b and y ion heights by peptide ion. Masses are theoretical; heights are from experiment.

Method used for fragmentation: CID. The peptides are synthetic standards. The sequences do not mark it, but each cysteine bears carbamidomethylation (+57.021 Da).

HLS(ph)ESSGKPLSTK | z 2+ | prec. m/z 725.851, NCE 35
248.160 3 y2
251.150 76 b2
335.193 15 y3
337.216 2 y6²⁺
389.642 1 b7²⁺
418.149 3 b3
448.277 1 y4
453.689 4 b8²⁺
502.216 6 b9²⁺
517.280 3 y10²⁺
545.329 100 y5
547.191 14 b4
558.758 5 b10²⁺
600.779 8 y11²⁺
602.274 10 b11²⁺
634.223 32 b5
652.798 22 b12²⁺
657.321 16 y12²⁺
673.424 37 y6
730.446 3 y7
778.277 5 b7
817.478 17 y8
904.510 34 y9
906.372 46 b8
1003.424 2 b9
1033.552 22 y10
1116.509 13 b10
1200.551 41 y11
1203.541 4 b11
1304.588 2 b12
1313.635 2 y12

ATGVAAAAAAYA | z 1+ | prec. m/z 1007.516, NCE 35
471.256 3 b6
537.267 1 y6
542.293 5 b7
608.304 2 y7
613.330 18 b8
684.367 40 b9
755.405 100 b10
918.468 29 b11
936.479 1 y11

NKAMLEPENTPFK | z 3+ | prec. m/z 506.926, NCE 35
243.145 1 b2
314.182 1 b3
344.178 14 b6²⁺
391.234 2 y3
392.705 1 b7²⁺
416.714 100 y7²⁺
445.223 3 b4
457.226 5 b8²⁺
481.235 1 y8²⁺
492.282 2 y4
558.307 5 b5
564.771 3 b10²⁺
606.325 4 y5
638.816 1 y11²⁺
687.349 38 b6
702.863 1 y12²⁺
832.420 13 y7